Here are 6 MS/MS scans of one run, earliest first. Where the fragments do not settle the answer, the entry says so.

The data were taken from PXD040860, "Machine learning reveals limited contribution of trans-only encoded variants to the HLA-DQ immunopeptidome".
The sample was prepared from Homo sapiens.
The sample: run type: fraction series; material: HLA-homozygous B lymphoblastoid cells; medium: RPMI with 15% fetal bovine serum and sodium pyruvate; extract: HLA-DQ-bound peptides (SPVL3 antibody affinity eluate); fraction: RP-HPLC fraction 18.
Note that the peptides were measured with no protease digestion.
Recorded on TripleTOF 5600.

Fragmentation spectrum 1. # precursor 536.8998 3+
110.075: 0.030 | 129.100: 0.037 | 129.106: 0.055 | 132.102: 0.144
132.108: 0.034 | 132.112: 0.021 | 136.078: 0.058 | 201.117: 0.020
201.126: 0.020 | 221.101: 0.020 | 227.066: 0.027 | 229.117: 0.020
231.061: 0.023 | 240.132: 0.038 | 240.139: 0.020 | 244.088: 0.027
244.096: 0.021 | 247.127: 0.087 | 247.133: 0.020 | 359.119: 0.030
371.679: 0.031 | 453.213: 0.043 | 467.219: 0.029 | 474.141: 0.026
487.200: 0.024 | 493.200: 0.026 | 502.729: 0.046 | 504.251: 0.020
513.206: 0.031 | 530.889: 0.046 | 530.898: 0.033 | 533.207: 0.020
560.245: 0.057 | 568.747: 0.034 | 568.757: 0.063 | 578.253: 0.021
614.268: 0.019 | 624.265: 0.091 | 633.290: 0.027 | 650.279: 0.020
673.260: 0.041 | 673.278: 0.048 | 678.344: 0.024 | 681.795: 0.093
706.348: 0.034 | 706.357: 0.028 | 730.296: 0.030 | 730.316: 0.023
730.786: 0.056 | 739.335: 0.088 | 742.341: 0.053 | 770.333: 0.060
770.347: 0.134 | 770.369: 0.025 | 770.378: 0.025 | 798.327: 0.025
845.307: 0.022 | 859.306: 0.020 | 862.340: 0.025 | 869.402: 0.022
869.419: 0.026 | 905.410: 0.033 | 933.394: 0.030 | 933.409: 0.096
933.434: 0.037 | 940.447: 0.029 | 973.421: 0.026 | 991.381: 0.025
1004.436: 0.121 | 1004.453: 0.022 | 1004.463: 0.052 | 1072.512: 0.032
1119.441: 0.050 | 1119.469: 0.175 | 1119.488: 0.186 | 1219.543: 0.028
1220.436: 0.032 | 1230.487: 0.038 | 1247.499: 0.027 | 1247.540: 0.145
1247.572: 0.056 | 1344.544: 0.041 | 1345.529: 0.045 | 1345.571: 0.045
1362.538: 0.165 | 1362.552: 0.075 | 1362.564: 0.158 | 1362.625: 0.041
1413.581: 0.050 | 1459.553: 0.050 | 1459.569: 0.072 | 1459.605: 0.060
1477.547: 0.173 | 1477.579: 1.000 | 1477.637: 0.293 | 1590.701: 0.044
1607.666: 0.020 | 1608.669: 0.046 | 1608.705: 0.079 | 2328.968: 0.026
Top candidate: KEVM[+15.9949]EHYADQDDL (prob. 98%)
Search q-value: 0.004; Source protein: Procollagen-lysine,2-oxoglutarate 5-dioxygenase 2 (PLOD2, O00469); Observed mass: 1607.678 Da
Fragment annotation:
y1	132.102
y2	247.127
b4	504.251
b5	633.290
b6	770.347
b7	933.409
b7++	467.219
b8	1004.453
b8++	502.729
b9	1119.469
b9++	560.245
b10	1247.540
b10++	624.265
b11	1362.564
b11++	681.795
b12	1477.579
y2-H2O	229.117
b2-H2O	240.132
b6-CH4SO	706.348
b7-CH4SO	869.419
b8-CH4SO	940.447
b10-NH3	1230.487
b11-H2O	1344.544
b11-NH3	1345.529
b11-NH3++	673.278
b12-H2O	1459.569
b12-H2O++	730.296
b12-NH3++	730.786
a10	1219.543
prec-H2O+++	530.898
internal DD	231.061
internal DQD	359.119
imm. Y	136.078

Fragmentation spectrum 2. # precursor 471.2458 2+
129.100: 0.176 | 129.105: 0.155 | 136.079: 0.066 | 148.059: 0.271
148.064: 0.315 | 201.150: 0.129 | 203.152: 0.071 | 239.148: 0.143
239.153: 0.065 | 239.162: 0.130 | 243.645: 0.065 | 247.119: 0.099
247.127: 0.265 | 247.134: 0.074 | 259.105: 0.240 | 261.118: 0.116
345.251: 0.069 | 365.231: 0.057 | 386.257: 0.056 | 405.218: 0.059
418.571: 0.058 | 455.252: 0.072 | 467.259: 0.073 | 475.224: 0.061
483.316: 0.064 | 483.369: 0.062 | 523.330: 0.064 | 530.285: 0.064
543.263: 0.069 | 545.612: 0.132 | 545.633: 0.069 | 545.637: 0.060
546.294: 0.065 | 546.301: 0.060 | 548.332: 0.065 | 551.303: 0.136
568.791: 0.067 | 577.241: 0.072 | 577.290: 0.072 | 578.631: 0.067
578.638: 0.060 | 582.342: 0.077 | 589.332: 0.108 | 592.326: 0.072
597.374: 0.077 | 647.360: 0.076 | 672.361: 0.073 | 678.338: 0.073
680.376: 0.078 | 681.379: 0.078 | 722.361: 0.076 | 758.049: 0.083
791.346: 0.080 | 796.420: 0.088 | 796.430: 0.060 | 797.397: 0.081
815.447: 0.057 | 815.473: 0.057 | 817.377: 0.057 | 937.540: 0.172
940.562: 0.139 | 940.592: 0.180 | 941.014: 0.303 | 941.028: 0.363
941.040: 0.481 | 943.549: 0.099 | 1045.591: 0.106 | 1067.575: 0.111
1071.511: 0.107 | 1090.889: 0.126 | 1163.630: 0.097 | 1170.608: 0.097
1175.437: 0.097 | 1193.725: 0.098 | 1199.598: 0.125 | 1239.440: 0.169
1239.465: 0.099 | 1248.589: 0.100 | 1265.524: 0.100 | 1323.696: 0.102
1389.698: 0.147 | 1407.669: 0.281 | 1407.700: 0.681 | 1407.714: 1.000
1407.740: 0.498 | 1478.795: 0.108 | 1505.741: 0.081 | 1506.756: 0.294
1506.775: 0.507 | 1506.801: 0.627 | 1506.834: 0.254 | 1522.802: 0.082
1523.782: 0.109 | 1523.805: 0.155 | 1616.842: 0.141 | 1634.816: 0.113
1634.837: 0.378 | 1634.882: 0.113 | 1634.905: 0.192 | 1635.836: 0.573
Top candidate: no confident match
Observed mass: 940.477 Da

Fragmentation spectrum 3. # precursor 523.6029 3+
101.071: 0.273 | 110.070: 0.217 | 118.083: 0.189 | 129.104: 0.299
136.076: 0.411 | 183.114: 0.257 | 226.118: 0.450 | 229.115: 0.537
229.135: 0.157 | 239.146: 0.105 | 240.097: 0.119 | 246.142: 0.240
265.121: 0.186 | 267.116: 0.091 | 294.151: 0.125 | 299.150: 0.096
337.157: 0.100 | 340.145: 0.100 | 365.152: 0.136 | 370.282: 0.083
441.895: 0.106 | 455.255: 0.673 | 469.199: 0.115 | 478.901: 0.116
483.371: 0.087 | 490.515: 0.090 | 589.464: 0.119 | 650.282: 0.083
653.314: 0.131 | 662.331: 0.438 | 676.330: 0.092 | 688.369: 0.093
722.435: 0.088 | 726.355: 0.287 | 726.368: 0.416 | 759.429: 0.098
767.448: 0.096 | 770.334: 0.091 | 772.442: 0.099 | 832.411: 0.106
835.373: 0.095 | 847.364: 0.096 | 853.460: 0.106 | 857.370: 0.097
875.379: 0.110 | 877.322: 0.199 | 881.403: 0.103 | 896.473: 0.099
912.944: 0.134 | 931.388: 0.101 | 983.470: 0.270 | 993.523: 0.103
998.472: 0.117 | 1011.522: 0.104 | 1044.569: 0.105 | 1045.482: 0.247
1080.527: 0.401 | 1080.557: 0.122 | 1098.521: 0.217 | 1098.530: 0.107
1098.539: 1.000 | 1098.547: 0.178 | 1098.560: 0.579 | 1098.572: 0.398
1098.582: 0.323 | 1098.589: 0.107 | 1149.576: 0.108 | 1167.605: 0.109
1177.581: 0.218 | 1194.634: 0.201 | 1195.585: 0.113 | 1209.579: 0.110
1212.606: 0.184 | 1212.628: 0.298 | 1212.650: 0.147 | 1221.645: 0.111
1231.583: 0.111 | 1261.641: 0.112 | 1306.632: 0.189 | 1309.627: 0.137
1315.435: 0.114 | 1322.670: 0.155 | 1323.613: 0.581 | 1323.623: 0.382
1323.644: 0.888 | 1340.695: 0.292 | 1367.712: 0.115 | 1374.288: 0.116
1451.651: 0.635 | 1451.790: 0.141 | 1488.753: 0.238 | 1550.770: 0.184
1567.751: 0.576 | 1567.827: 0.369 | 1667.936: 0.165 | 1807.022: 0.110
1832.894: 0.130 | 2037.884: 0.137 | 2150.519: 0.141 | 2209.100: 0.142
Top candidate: KIKAYYEDSPQQV (prob. 98%)
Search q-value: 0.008; Source protein: Complement C3 (C3, Q2UVX4); Observed mass: 1567.787 Da
Fragment annotation:
y2	246.142
b3	370.282
b6	767.448
b7	896.473
b8	1011.522
b9	1098.547
b10	1195.585
b11	1323.644
b11++	662.331
b12++	726.368
y2-NH3	229.115
y11-H2O	1309.627
b8-H2O	993.523
b9-H2O	1080.527
b10-H2O	1177.581
b11-NH3	1306.632
a10	1167.605
imm. Q	101.071
imm. Y	136.076

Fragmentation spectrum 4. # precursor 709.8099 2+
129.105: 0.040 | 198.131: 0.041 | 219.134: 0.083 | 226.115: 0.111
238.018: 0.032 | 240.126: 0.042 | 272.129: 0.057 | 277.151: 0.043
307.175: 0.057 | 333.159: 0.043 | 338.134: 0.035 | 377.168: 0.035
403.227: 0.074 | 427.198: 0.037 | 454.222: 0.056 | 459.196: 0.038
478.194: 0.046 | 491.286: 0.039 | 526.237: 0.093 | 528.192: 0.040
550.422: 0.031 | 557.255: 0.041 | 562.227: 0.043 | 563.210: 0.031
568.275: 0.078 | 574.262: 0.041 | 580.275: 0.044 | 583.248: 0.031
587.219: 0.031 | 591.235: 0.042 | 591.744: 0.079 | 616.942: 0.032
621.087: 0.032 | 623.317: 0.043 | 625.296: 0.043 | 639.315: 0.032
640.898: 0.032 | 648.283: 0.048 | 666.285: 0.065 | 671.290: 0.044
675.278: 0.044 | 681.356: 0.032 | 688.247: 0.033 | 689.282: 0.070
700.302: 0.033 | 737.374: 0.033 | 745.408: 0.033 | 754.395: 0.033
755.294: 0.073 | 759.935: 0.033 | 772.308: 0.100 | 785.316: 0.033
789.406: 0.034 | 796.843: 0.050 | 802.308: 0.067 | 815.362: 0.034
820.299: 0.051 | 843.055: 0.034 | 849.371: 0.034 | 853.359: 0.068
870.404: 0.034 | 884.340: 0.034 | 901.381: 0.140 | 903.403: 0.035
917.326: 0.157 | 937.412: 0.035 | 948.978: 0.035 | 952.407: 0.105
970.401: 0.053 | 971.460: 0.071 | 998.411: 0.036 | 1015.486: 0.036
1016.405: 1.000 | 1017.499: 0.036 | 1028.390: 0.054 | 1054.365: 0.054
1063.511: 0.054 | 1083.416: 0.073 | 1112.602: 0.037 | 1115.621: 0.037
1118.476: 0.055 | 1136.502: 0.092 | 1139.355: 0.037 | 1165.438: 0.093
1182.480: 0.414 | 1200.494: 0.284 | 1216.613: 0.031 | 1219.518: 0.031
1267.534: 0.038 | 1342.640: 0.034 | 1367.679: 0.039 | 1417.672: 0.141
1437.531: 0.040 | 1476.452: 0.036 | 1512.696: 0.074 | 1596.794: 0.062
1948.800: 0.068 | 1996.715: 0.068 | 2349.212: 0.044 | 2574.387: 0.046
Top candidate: VPQENGM[+15.9949]EDPSIS (prob. 90%)
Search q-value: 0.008; Source protein: Nucleolar protein 56 (NOP56, O00567); Observed mass: 1417.605 Da
Fragment annotation:
y2	219.134
b4	454.222
b5	568.275
b6	625.296
b8	901.381
b9	1016.405
b11	1200.494
b3-H2O	307.175
b7-NH3	755.294
b8-NH3	884.340
b9-CH4SO	952.407
b11-H2O	1182.480

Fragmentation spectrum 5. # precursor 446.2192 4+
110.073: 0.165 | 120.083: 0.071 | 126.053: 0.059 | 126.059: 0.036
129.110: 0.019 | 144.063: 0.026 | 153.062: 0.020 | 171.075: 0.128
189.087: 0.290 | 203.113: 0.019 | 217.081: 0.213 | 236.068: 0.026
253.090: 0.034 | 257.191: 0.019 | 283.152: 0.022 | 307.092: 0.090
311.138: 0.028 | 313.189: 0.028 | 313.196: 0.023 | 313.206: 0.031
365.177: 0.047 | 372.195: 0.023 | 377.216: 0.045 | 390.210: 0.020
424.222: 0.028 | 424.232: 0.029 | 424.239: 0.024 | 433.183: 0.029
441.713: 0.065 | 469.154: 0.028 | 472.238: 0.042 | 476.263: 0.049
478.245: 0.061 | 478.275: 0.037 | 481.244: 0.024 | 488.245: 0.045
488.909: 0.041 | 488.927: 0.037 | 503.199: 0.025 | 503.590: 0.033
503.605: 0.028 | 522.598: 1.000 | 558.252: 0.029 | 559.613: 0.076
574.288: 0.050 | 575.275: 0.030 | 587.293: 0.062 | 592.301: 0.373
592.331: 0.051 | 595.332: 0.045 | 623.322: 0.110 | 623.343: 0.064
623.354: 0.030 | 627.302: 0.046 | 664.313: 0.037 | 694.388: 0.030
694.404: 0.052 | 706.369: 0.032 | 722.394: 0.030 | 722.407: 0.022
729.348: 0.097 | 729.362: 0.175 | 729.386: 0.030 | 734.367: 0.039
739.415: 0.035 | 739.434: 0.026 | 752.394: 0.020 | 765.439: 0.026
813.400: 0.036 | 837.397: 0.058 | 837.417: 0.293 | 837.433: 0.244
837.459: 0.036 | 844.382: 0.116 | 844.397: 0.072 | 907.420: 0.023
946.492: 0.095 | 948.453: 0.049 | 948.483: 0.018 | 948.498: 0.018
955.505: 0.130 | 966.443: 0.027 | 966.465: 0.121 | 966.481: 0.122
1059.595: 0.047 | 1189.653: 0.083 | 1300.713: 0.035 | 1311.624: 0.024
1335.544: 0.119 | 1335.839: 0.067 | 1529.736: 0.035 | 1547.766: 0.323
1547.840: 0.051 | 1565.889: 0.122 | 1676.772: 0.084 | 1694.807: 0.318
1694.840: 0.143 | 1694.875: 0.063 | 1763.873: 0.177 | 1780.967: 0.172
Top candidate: SEGVRYFVDHNTRTT (prob. 99%)
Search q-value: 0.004; Source protein: NEDD4-like E3 ubiquitin-protein ligase WWP2 (WWP2, O00308); Observed mass: 1780.848 Da
Fragment annotation:
y3	377.216
y5	592.301
y6	729.362
y7	844.397
y8++	472.238
y10++	627.302
y12+++	503.590
y13+++	522.598
y14	1694.840
b2	217.081
y5-H2O	574.288
y5-NH3	575.275
y13-H2O	1547.766
a2	189.087
prec-H2O++++	441.713
internal GVR	313.196
internal GVRY	476.263
imm. H	110.073
imm. F	120.083

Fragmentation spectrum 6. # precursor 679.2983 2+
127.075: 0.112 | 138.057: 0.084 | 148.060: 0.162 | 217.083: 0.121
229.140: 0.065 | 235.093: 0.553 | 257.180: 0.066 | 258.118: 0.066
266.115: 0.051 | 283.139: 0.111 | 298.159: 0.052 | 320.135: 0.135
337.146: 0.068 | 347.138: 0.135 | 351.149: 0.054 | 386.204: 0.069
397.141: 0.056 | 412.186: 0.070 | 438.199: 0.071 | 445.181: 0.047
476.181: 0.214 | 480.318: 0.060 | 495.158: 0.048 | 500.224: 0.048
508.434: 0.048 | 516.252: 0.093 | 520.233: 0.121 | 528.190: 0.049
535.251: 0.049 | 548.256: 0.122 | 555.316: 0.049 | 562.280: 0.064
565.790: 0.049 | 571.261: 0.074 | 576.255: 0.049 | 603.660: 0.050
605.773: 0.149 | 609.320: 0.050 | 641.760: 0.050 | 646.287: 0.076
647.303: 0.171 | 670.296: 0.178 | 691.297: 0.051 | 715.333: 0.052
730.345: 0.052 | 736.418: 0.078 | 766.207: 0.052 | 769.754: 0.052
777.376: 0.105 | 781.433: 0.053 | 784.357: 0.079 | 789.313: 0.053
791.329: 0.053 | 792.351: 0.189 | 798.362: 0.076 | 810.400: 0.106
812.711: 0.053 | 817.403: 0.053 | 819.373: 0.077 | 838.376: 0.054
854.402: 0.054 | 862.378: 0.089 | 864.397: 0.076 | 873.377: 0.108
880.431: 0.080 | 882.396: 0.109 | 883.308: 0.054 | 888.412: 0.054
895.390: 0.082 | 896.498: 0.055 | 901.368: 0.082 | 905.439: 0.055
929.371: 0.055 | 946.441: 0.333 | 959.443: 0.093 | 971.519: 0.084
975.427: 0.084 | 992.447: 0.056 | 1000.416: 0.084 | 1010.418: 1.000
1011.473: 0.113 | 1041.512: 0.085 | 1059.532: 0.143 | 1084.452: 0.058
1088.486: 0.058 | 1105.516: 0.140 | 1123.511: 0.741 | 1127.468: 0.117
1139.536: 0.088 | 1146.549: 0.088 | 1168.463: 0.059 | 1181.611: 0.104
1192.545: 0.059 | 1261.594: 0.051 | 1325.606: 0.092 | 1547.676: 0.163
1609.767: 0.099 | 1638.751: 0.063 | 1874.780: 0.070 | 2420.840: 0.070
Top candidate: M[+15.9949]AQEKSFGDISE (prob. 99%)
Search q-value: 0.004; Source protein: Polypeptide N-acetylgalactosaminyltransferase 6 (GALNT6, Q8NCL4); Observed mass: 1356.582 Da
Fragment annotation:
y1	148.060
y2	235.093
y5	520.233
y9	1011.473
y10	1139.536
b3	347.138
b4	476.181
b6	691.297
b7	838.376
b8	895.390
b9	1010.418
b10	1123.511
b11++	605.773
y2-H2O	217.083
y8-H2O	864.397
b3-CH4SO	283.139
b6-H2O++	337.146
b10-H2O	1105.516
b11-CH4SO	1146.549
b11-H2O	1192.545
prec-CH4SO++	647.303
prec-H2O++	670.296
internal QEK	386.204